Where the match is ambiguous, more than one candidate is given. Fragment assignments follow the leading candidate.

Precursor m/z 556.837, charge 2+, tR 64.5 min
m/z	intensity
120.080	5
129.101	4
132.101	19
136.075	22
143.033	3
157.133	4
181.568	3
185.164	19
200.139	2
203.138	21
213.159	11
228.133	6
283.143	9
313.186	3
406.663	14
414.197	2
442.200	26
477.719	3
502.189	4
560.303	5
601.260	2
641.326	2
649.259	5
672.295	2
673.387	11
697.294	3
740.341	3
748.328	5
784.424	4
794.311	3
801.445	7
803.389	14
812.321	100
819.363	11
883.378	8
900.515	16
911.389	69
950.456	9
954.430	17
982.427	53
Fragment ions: 132.101 -> y1 +L, 560.303 -> y5, 673.387 -> y6 +I, 801.445 -> y7 +Q, 900.515 -> y8 +V, 213.159 -> b2 +LV, 784.424 -> y7-NH3, 185.164 -> a2
Possible peptides:
1. LVVQIDNAKL (confidence 99%)
Modifications: none

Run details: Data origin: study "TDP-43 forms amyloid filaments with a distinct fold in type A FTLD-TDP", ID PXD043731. Material from Homo sapiens was analysed. Proteins were cut into peptides with chymotrypsin. Fragmentation was carried out by HCD, with Orbitrap Eclipse as the instrument.